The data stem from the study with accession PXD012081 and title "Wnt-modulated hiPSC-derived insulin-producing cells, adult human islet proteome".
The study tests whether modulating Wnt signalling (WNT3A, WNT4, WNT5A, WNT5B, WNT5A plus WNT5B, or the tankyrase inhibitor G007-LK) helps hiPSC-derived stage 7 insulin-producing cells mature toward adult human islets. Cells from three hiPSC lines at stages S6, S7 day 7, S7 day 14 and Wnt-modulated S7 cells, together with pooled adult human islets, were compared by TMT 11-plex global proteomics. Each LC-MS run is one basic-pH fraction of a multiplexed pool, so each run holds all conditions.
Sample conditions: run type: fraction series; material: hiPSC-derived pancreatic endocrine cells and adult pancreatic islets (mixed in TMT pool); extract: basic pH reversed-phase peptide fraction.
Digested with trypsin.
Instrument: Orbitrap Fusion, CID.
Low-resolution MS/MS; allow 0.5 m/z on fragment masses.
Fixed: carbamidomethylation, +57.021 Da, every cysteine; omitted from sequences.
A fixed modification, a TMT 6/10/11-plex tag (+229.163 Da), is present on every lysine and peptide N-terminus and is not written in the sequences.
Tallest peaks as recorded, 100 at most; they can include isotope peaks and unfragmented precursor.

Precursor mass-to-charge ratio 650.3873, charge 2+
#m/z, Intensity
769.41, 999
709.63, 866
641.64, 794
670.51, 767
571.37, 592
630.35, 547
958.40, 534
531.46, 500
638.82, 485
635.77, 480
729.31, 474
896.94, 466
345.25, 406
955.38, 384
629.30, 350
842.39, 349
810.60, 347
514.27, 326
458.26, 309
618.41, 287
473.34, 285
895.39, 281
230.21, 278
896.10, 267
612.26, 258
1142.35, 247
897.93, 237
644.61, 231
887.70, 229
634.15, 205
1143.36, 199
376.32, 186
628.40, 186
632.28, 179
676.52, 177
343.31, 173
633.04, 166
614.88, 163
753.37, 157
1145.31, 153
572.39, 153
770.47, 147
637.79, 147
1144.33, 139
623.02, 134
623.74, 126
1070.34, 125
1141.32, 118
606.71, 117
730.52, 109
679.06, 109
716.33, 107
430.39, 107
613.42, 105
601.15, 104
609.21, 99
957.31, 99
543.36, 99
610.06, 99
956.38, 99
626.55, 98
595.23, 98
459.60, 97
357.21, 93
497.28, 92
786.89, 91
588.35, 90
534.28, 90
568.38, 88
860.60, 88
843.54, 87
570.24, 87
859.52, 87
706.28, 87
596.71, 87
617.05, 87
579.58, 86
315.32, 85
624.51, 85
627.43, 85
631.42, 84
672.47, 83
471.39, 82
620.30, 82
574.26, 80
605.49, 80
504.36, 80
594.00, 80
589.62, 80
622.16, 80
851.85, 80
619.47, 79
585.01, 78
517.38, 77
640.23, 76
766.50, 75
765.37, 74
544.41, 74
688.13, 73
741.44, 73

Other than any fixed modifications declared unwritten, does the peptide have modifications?
No, none to report.

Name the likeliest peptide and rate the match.
DLLVVPMQR (prob. 98%)

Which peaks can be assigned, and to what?
y4 (531.46), y5 (630.35), y6 (729.31), y7 (842.39), y8 (955.38), b1 (345.25), b2 (458.26), b3 (571.37), b4 (670.51), b5 (769.41), a2 (430.39), a3 (543.36), a5 (741.44), precursor-H2O²⁺ (641.64), b3+i (572.39), y5+i (631.42), b5+i (770.47), y7+i (843.54), y8+i (956.38)

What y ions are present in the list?
y4, y5, y6, y7 and y8.

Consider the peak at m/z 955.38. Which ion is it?
At m/z 955.38: y8, corresponding to the last 8 residues (LLVVPMQR), charge 1+.

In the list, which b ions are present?
b1, b2, b3, b4 and b5.

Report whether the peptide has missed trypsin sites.
Zero missed sites.